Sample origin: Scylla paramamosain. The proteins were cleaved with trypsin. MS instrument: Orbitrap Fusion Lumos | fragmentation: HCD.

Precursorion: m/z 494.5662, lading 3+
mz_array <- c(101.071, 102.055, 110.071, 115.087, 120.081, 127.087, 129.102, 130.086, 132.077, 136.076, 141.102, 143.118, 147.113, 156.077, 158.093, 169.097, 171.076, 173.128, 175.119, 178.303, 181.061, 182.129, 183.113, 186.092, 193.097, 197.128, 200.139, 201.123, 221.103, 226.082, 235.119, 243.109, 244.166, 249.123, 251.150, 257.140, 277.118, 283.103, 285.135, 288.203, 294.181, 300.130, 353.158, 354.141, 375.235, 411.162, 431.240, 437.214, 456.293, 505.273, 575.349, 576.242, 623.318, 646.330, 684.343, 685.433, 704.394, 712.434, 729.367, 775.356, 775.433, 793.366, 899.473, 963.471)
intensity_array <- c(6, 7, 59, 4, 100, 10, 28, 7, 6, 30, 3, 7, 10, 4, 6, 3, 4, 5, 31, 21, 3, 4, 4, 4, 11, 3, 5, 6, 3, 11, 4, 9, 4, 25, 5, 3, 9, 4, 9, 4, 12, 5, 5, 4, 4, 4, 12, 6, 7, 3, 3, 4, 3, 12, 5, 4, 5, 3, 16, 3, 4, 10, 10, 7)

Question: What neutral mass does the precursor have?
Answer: Applying (m/z − 1.00728) × 3 yields 1480.677 Da.

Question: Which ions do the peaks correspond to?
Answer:
mz,ion
101.071,imm. Q
102.055,imm. E
110.071,imm. H
120.081,imm. F
129.102,y1-H2O
130.086,y1-NH3
147.113,y1
243.109,internal NQ
249.123,a2
257.140,internal HF-CO
277.118,b2
285.135,internal HF
294.181,y2
300.130,internal NQG
353.158,internal SQH
431.240,y3
576.242,b5
646.330,y5
729.367,y6-CH4SO
775.356,y6-H2O
793.366,y6
899.473,y8-CH4SO
963.471,y8

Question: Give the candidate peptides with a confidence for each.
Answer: FENQGIM[+15.9949]SQHFK [99%]